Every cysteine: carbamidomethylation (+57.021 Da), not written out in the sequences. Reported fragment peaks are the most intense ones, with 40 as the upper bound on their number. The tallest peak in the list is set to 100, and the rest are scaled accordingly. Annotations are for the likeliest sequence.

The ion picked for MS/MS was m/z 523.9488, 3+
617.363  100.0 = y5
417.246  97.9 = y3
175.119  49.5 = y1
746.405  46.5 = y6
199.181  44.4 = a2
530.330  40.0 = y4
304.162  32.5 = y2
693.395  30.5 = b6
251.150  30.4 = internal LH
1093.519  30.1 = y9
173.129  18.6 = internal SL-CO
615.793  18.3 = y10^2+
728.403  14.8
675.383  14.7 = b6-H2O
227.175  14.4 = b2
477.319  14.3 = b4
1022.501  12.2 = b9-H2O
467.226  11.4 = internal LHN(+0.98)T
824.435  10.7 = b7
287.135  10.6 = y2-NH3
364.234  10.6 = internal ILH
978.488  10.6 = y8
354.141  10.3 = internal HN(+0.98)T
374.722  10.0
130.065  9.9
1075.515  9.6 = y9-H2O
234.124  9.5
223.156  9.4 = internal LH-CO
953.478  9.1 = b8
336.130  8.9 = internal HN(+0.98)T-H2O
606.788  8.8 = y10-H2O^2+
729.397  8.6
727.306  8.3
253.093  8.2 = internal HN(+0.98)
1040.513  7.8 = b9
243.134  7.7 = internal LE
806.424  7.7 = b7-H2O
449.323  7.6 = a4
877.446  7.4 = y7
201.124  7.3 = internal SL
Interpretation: IILHN(+0.98)TMESLLER [99%]
PTMs: deamidation on N5
Explained intensity: 93%
Bond coverage: 11 of 12
Protein match: Synaptobrevin homolog YKT6 (YKT6, O15498)
Location: 151-163
Measured neutral mass: 1568.825 Da
Order not fixed by the main ion series: none

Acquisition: organism=Homo sapiens. Experimental condition: material: lens fiber cells; extract: urea-insoluble fraction. Enzyme: trypsin. Spectra were recorded on Q Exactive using HCD fragmentation.